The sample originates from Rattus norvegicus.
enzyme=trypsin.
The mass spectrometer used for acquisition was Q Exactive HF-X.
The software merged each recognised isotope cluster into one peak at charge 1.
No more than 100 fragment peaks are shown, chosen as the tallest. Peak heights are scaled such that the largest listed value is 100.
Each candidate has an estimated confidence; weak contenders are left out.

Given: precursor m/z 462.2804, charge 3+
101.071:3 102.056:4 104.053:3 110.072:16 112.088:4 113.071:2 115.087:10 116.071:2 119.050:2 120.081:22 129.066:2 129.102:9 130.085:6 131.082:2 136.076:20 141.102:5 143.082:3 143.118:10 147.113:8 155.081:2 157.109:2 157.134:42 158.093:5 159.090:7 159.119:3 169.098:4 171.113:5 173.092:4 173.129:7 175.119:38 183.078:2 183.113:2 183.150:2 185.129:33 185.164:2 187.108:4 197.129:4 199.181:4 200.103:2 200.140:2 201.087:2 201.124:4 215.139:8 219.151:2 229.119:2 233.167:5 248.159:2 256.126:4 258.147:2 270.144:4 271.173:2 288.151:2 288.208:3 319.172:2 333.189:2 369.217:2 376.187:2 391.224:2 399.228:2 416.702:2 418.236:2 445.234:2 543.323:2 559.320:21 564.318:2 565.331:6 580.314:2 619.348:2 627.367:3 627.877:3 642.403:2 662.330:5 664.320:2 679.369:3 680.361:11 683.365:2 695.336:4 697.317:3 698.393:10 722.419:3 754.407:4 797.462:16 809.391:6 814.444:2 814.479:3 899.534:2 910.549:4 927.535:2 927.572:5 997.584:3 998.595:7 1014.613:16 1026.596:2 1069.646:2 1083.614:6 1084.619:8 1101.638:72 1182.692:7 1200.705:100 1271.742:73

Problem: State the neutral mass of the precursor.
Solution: The expression (m/z − 1.00728) × 3 evaluates to 1383.819 Da.

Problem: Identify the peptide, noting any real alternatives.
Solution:
1) LAVSSIVRPSSIR - 99%

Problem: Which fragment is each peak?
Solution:
175.119	y1
559.320	y5
927.572	y8
1014.613	y9
1101.638	y10
1200.705	y11
1271.742	y12
185.129	b2
157.109	y1-H2O
158.093	y1-NH3
271.173	y2-NH3
698.393	y6-NH3
797.462	y7-NH3
910.549	y8-NH3
997.584	y9-NH3
1084.619	y10-NH3
1182.692	y11-H2O
627.367	y12-H2O(2+)
157.134	a2
143.118	internal-AV-CO
169.098	internal-VS-H2O
171.113	internal-AV
173.129	internal-SI-CO
183.113	internal-SI-H2O
187.108	internal-VS
201.124	internal-SI
258.147	internal-AVS
112.088	imm R-NH3